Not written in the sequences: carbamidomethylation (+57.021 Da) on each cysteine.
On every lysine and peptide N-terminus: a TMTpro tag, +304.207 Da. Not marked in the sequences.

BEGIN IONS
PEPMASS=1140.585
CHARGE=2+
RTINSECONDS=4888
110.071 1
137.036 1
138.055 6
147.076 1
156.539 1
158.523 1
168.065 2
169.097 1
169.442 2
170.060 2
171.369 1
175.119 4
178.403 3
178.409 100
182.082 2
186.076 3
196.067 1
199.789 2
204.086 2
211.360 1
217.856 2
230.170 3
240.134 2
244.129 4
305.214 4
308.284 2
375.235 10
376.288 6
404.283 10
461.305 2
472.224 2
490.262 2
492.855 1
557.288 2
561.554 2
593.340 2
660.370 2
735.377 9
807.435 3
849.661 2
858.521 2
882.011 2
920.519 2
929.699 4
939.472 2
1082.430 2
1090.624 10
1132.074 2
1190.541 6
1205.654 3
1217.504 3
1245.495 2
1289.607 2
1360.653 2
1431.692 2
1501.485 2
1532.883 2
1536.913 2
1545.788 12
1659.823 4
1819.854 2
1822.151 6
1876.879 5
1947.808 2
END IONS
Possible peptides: {"VGCNPNEDVAIFAVDSLR": "high"}
Molecular formula: C92[13C]7H159N25[15N]2O32S; Intensity explained: 35%; Cleavages seen: 13 of 17; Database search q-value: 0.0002; Precursor neutral mass: 2279.155 Da; Order taken from the database: P5-E7, A13-V14, S16-L17
Ions assigned: 175.12: y1; 375.24: y3; 490.26: y4; 660.37: y6; 807.44: y7; 920.52: y8; 1090.62: y10; 1205.65: y11; 1545.79: y14; 1659.82: y15; 1819.85: y16; 1876.88: y17; 404.28: b1; 461.31: b2; 735.38: b4; 1190.54: b8; 1289.61: b9; 1360.65: b10; 376.29: a1; 593.34: a3; 1132.07: p-17^2+; 305.21: cleaved tag

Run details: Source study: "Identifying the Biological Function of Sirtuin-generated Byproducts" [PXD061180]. Organism: Homo sapiens. Proteins were proteolysed with trypsin. These are HCD spectra acquired on Orbitrap Fusion Lumos.